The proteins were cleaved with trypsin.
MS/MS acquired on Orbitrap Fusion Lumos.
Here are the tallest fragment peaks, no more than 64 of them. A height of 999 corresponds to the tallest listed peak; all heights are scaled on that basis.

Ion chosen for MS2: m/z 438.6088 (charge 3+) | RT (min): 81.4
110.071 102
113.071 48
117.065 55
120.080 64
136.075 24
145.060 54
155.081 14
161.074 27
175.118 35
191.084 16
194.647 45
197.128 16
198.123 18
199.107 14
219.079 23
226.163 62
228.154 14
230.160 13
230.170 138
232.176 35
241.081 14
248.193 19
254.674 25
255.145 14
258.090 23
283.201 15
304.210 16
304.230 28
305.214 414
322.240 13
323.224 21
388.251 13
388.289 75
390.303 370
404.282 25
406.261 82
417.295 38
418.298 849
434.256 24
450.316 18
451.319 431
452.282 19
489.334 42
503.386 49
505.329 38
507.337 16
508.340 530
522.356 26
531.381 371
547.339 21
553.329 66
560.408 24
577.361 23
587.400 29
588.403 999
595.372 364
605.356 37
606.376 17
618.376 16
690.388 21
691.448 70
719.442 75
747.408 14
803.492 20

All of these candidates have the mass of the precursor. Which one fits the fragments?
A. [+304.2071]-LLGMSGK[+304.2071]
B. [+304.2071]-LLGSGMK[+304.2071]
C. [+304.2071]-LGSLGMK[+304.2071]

A = [+304.2071]-LLGMSGK[+304.2071].

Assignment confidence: almost certain
What each peak is:
117.065: SG-CO internal
145.060: SG internal
191.084: MS-CO internal
219.079: MS internal
226.163: y1++
254.674: y2++
305.214: tag ion
390.303: a1
418.298: b1
451.319: y1
503.386: a2
508.340: y2
531.381: b2
560.408: a3
577.361: y3-H2O
588.403: b3
595.372: y3
691.448: a4
719.442: b4